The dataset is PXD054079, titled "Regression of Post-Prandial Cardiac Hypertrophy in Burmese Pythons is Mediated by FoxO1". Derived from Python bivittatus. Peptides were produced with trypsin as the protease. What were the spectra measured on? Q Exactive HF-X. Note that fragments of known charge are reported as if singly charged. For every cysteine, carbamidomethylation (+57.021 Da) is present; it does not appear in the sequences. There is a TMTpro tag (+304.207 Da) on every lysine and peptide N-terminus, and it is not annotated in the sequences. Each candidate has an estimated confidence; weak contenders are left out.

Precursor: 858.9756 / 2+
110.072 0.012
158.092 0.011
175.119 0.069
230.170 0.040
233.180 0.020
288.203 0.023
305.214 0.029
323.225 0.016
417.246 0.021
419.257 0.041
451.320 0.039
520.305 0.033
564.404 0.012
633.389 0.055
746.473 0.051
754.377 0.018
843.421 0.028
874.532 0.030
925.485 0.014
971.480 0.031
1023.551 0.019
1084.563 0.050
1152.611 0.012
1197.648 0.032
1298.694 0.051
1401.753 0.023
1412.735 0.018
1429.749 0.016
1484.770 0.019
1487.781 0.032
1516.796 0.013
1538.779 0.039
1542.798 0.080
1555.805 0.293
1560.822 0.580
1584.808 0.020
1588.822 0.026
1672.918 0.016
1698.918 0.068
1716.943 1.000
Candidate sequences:
1. NTLLQS[Dehydrated]ELDELR	0.40
2. NTLLQSELD[Dehydrated]ELR	0.35
3. NTLLQSE[Dehydrated]LDELR	0.10
From protein: Myosin heavy chain, cardiac muscle isoform isoform X3 (LOC103050634, A0A9F2QWV4)
Location: 1768-1779
Observed mass: 1715.937 Da
Annotation, assuming the first: 158.092 [y1-NH3] | 175.119 [y1] | 288.203 [y2] | 305.214 [tag ion] | 417.246 [y3] | 419.257 [b1] | 520.305 [b2] | 633.389 [b3] | 746.473 [b4] | 843.421 [y7] | 874.532 [b5] | 971.480 [y8] | 1084.563 [y9] | 1197.648 [y10] | 1298.694 [y11] | 1401.753 [a10] | 1412.735 [b10-NH3] | 1429.749 [b10] | 1716.943 [parent]